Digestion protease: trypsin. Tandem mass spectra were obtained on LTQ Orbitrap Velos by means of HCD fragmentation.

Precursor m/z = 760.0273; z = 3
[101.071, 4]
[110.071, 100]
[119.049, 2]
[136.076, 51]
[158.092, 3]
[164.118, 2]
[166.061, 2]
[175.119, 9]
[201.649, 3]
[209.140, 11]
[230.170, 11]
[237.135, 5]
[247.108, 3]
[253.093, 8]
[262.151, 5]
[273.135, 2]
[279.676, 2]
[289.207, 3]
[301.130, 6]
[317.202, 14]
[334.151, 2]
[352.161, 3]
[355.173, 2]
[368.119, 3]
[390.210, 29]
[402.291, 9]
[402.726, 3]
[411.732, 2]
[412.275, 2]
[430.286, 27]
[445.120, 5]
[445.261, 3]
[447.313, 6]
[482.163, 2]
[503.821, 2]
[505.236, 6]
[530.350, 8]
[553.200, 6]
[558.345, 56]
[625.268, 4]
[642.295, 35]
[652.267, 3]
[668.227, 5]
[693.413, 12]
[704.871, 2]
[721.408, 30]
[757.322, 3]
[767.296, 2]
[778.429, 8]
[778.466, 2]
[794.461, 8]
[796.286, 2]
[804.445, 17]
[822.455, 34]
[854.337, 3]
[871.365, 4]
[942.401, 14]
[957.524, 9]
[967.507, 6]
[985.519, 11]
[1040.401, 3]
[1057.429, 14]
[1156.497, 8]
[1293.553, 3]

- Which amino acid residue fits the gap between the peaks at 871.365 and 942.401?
  The gap is 71.036, which matches alanine (A), residue mass 71.037.

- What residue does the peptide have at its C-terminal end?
  R, that is, arginine.

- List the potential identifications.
  [+229.1629]-SIQYTYHVDANDHDQSR 99%

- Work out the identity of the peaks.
  imm Q	101.071
imm H	110.071
imm Y	136.076
y1-NH3+	158.092
y1+	175.119
internal-HV-CO	209.140
cleaved tag	230.170
internal-HV	237.135
internal-DH	253.093
y2+	262.151
internal-YH-CO	273.135
a1+	289.207
internal-YH	301.130
b1+	317.202
internal-HVD	352.161
internal-DHD	368.119
y3+	390.210
a2+	402.291
b2-H2O+	412.275
b2+	430.286
internal-NDHD	482.163
y4+	505.236
a3+	530.350
b3+	558.345
y5-NH3+	625.268
y5+	642.295
a4+	693.413
b4+	721.408
y6+	757.322
a5+	794.461
b5-H2O+	804.445
b5+	822.455
y7-NH3+	854.337
y7+	871.365
y8+	942.401
a6+	957.524
b6-H2O+	967.507
b6+	985.519
y9-NH3+	1040.401
y9+	1057.429
y10+	1156.497
y11+	1293.553

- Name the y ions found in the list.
  y1, y2, y3, y4, y5, y6, y7, y8, y9, y10 and y11.

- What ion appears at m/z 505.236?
  The ion at m/z 505.236 is y4+, corresponding to the last 4 residues (DQSR), charge 1+.

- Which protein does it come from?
  Semenogelin-1 (SEMG1, P04279), residues 64 to 80.